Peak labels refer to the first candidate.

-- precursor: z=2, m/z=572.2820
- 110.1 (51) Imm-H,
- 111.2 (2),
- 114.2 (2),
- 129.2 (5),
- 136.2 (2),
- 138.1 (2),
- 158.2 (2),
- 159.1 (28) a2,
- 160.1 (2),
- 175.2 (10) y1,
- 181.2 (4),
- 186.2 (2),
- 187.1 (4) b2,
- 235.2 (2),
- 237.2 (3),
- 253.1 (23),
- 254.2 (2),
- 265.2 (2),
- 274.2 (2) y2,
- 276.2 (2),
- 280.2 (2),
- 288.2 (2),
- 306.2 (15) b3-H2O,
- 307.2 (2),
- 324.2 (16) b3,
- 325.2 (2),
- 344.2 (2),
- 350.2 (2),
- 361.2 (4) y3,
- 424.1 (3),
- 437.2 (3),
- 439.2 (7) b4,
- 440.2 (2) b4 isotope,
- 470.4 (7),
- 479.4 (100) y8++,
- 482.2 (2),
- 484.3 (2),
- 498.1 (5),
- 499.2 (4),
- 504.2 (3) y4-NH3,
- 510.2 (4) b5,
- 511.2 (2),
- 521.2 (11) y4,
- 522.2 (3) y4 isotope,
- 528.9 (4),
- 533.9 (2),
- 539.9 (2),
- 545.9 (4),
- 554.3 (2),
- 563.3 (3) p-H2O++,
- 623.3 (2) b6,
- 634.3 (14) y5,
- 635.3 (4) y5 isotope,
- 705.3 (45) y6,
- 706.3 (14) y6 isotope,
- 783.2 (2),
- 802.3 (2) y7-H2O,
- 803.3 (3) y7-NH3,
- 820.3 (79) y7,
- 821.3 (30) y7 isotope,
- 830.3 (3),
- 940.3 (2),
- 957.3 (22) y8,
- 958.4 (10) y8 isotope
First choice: SVHDALC(+57.02)SVR - high
Monoisotopic mass: 1142.5502 Da | Precursor mass error: -0.7 ppm | Backbone bonds with an ion: 8 of 9 | Neutral mass: 1142.549 Da | Order taken from the database: S1-V2

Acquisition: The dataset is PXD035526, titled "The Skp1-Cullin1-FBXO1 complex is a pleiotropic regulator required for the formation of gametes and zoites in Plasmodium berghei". The analysed material came from Plasmodium berghei anka. The sample: strain: ANKA; extract: anti-HA co-immunoprecipitation. Expect fragment mass errors of up to 0.5 m/z.